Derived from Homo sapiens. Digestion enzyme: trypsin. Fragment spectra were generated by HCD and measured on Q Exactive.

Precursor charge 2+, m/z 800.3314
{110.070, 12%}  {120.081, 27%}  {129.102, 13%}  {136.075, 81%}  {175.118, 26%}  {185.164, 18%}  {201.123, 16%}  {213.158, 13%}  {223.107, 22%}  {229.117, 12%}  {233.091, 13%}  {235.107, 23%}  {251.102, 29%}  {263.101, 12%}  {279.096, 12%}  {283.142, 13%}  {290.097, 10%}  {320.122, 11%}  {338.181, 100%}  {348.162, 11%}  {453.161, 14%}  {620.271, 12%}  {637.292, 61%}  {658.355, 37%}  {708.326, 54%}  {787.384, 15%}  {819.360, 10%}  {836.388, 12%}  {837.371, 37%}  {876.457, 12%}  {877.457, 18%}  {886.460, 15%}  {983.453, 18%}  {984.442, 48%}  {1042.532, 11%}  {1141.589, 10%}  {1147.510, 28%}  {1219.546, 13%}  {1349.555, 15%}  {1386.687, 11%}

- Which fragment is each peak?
  175.12 -> y1 +R, 338.18 -> y2 +Y, 637.29 -> y5 +PSD, 708.33 -> y6 +A, 837.37 -> y7 +Q[Deamidated], 984.44 -> y8 +F, 1147.51 -> y9 +Y, 1349.56 -> y11 +SD, 251.10 -> b2 +YS, 453.16 -> b4 +SD, 620.27 -> y5-17, 819.36 -> y7-18, 233.09 -> b2-18, 320.12 -> b3-18, 223.11 -> a2, 279.10 -> int. DY, 290.10 -> int. SSD, 120.08 -> F immonium, 136.08 -> Y immonium

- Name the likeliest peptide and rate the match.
  YSSDYFQ[Deamidated]APSDYR
Match confidence: very likely, 95%